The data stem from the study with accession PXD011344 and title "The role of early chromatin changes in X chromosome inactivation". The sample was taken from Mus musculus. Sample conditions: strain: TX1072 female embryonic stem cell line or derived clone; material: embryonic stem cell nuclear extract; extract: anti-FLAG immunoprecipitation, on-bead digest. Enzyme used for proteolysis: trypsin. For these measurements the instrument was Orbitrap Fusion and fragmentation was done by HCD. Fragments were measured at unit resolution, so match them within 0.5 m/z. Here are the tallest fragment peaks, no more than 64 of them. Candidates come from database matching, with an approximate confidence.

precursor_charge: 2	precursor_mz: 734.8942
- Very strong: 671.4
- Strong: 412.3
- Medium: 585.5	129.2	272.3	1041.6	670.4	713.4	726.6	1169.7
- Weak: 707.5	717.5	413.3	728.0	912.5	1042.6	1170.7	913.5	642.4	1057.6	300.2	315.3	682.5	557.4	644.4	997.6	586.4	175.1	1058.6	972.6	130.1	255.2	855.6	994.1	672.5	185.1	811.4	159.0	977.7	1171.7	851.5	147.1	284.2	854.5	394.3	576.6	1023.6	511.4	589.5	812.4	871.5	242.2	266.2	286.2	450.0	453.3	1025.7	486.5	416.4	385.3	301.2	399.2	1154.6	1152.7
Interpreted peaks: 147.1 -> y1, 315.3 -> y3, 412.3 -> y4, 511.4 -> y5, 682.5 -> y7, 912.5 -> y9, 1041.6 -> y10, 1169.7 -> y11, 585.5 -> y11++, 300.2 -> b2, 557.4 -> b4, 1057.6 -> b9, 1154.6 -> b10, 129.2 -> y1-H2O, 1023.6 -> y10-H2O, 1152.7 -> y11-NH3, 272.3 -> a2, 413.3 -> y4 isotope, 1042.6 -> y10 isotope, 1058.6 -> b9 isotope, 1170.7 -> y11 isotope
Candidate: WLKETEGNVPPAK
Probability: 0.99
Not ruled out: nothing close
Mods: none; Chemical formula: C67H105N17O20; Calculated mass: 1467.7722 Da; Protein match: Microtubule-actin cross-linking factor 1, isoforms 1/2/3/4 (Macf1, Q9QXZ0); Neutral mass: 1467.774 Da; Order not fixed by the main ion series: W1-L2, T5-E6, G7-N8, P11-A12